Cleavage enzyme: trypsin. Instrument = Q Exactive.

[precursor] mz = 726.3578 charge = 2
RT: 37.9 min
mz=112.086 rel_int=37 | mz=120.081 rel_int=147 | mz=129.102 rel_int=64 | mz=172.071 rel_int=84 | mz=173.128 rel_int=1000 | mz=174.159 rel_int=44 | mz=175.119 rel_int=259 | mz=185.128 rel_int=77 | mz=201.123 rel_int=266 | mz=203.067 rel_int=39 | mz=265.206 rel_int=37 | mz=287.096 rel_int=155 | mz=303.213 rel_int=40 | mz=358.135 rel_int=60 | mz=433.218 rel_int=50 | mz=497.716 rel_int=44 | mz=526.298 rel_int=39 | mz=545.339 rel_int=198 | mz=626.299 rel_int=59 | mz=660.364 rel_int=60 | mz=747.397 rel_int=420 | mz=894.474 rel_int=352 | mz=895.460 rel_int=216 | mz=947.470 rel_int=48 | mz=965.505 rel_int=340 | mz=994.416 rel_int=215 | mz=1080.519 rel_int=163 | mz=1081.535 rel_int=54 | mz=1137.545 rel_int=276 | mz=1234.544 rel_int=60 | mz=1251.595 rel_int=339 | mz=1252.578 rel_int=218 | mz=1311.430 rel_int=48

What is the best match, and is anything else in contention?
SINGDAFSDEIKR (prob. 99%)

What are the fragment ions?
y1 175.119 | y2 303.213 | y4 545.339 | y5 660.364 | y6 747.397 | y7 894.474 | y8 965.505 | y10 1137.545 | y11 1251.595 | y11^2 626.299 | b2 201.123 | a2 173.128 | int NG 172.071 | int SD 203.067 | int NGD 287.096 | int NGDA 358.135 | imm. R-NH3 112.086 | imm. F 120.081

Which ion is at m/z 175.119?
The annotation at m/z 175.119 is y1, which stands for the last residue (R), charge 1+.

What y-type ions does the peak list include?
y1, y2, y4, y5, y6, y7, y8, y10 and y11.

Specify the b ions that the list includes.
b2.

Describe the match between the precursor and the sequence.
Computed m/z 726.3599, giving -2.9 ppm error.